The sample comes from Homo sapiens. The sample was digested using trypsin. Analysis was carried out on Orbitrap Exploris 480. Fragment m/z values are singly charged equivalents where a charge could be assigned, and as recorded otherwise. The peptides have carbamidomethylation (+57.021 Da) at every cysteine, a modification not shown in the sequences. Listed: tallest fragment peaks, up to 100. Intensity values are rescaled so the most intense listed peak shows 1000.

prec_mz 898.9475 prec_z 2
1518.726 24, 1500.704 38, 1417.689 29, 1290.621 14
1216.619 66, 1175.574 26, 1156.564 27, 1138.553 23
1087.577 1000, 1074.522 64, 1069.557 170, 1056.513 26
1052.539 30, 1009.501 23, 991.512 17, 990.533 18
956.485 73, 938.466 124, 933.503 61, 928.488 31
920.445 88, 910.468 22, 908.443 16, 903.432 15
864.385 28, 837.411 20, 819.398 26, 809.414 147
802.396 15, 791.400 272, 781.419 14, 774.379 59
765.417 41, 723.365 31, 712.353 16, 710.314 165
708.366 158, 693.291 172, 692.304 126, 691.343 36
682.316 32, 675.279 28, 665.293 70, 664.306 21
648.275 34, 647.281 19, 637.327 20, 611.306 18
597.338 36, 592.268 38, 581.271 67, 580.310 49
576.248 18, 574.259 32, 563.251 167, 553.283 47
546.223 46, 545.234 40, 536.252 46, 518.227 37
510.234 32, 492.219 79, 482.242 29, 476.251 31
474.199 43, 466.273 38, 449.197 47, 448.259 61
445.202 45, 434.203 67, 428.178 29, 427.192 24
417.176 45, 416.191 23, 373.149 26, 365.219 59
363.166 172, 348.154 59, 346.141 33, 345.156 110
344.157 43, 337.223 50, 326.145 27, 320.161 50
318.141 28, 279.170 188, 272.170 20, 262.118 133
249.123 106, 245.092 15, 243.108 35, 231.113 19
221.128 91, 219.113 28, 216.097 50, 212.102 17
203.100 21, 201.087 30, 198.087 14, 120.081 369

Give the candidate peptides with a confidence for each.
FNTFAEPGPITNQTFL [confident, 99%]

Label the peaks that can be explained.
[(120.081, "Imm-F"), (198.087, "internal NT-H2O"), (201.087, "internal AE"), (216.097, "internal NT"), (219.113, "internal FA"), (221.128, "internal TF-CO"), (231.113, "internal TF-H2O"), (243.108, "internal NQ"), (245.092, "b2-NH3"), (249.123, "internal TF"), (262.118, "b2"), (279.170, "y2"), (320.161, "internal TFA"), (326.145, "internal TNQ-H2O"), (344.157, "internal TNQ"), (345.156, "b3-H2O"), (346.141, "b3-NH3"), (348.154, "internal FAE"), (363.166, "b3"), (365.219, "internal PGPI"), (434.203, "internal NTFA"), (445.202, "internal TNQT"), (482.242, "a4"), (492.219, "b4-H2O"), (510.234, "b4"), (580.310, "internal PGPITN"), (581.271, "b5"), (682.316, "a6"), (692.304, "b6-H2O"), (693.291, "b6-NH3"), (710.314, "b6"), (723.365, "y6"), (864.385, "b8"), (933.503, "y8"), (990.533, "y9"), (1056.513, "b10-H2O"), (1069.557, "y10-H2O"), (1074.522, "b10"), (1087.577, "y10"), (1175.574, "b11"), (1216.619, "y11"), (1500.704, "b14-H2O"), (1518.726, "b14")]

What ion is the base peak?
The peak at m/z 1087.577 is y10: the last 10 residues (PGPITNQTFL), charge 1+.